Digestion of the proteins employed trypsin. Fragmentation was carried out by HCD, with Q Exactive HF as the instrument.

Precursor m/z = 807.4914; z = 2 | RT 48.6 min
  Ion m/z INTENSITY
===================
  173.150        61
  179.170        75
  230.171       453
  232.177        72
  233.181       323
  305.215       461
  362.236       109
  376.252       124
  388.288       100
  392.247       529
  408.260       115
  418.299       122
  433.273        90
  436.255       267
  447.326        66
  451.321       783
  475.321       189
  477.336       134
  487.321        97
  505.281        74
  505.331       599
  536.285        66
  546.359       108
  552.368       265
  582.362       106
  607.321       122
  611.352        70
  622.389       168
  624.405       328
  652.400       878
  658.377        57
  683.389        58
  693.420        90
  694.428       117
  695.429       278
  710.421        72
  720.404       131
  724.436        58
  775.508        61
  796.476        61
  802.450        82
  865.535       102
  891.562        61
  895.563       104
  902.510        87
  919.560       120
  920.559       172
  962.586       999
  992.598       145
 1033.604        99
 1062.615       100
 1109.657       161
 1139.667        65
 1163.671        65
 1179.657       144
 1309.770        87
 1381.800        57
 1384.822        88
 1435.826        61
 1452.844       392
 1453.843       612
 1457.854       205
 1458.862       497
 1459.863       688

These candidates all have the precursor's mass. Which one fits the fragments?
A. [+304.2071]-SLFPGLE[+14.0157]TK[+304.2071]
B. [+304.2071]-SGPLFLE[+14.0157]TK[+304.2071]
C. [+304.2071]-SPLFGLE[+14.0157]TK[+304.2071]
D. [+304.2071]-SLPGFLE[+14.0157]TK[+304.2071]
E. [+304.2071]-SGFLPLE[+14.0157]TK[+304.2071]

[+304.2071]-SLFPGLE[+14.0157]TK[+304.2071], choice A.

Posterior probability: 90%
Peak labels:
451.321	y1+
552.368	y2+
695.429	y3+
865.535	y5+
433.273	y5++
962.586	y6+
1109.657	y7+
392.247	b1+
505.331	b2+
652.400	b3+
919.560	b6+
1062.615	b7+
1163.671	b8+
487.321	b2-H2O+
477.336	a2+
624.405	a3+
891.562	a6+
305.215	tag ion